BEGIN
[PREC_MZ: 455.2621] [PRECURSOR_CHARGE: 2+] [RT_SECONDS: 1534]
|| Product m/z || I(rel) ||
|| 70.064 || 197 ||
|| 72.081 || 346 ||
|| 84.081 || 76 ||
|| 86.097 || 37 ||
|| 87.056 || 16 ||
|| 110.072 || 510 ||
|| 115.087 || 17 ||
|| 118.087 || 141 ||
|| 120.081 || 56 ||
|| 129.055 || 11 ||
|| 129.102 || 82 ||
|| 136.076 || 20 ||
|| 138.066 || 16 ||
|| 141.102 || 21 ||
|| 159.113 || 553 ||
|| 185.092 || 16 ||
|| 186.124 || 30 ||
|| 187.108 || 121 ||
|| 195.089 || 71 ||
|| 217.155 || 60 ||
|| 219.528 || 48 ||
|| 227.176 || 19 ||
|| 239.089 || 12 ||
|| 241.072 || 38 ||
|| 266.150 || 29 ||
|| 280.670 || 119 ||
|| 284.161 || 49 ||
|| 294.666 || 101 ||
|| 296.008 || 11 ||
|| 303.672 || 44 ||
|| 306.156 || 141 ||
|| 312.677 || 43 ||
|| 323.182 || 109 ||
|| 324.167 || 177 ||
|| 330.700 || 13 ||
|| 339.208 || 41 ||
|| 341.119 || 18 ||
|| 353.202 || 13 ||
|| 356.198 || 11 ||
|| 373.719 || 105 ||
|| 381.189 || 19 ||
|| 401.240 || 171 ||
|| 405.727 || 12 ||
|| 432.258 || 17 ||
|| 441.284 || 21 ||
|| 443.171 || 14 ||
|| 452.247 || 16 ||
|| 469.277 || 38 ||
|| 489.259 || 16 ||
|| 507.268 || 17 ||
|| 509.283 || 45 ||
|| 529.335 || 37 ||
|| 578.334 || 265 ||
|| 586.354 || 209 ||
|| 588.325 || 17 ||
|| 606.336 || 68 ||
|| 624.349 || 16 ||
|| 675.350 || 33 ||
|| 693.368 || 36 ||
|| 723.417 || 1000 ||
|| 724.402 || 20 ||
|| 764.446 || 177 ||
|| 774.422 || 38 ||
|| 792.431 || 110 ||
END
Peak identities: 118.087 y1 | 217.155 y2 | 401.240 y4 | 529.335 y5 | 586.354 y6 | 723.417 y7 | 187.108 b2 | 324.167 b3 | 381.189 b4 | 509.283 b5 | 606.336 b6 | 303.672 b6^2 | 693.368 b7 | 792.431 b8 | 353.202 y7-H2O^2 | 306.156 b3-H2O | 588.325 b6-H2O | 294.666 b6-H2O^2 | 675.350 b7-H2O | 774.422 b8-H2O | 159.113 a2 | 764.446 a8 | 185.092 internal PS | 186.124 internal GK | 195.089 internal HG | 266.150 internal PSV-H2O | 284.161 internal PSV | 323.182 internal HGK | 70.064 immonium P | 72.081 immonium V | 84.081 immonium K-NH3 | 110.072 immonium H
Peptide: SVHGKPSVV, confident, 99%
Modifications: none; Molecular formula: C40H68N12O12; Calculated mass: 908.5080 Da; Share of listed intensity explained: 80%; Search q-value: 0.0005; Protein match: Protein RER1 (RER1, O15258); Residues: 10-18; Taxon: Homo sapiens; Residues the ladder does not order: S1-V2

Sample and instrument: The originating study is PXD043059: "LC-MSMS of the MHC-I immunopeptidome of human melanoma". The sample under study is from Homo sapiens. Recorded for this sample: extract: MHC class I immunoprecipitated peptides. The spectra come from peptides that were not subjected to protease digestion. For these measurements the instrument was orbitrap.